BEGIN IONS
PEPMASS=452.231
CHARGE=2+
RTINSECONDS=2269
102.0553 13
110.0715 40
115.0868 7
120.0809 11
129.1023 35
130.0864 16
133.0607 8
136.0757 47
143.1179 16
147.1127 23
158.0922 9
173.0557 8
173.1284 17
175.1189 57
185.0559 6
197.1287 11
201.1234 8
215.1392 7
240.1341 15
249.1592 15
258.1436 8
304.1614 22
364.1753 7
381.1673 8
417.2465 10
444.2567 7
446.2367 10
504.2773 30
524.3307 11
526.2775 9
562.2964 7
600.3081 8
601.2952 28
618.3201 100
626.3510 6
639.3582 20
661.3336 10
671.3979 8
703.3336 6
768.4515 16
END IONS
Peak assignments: 175.1189 y1, 304.1614 y2, 417.2465 y3, 504.2773 y4, 618.3201 y5, 173.0557 b2, 158.0922 y1-NH3, 601.2952 y5-NH3, 258.1436 a3, 102.0553 imm(E)
Candidate sequences:
1) DGINSLER (confidence 0.99)
Mods: none
Share of listed intensity explained: 41%
Protein: Lysine-specific demethylase 5B (KDM5B, Q9UGL1)
Protein positions: 1401-1408
Neutral mass: 902.447 Da

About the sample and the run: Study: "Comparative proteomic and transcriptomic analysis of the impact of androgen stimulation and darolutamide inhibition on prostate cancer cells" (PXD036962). The sample under study is from Homo sapiens. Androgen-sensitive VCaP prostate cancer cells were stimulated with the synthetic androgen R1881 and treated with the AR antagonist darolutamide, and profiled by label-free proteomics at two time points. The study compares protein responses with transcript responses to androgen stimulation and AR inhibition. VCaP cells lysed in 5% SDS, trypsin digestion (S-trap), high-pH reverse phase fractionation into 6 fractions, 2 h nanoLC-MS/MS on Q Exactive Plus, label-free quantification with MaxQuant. Experimental condition: strain: VCaP; material: prostate cancer cell line. Cleaved with trypsin. Tandem mass spectra were obtained on Q Exactive Plus by means of HCD fragmentation.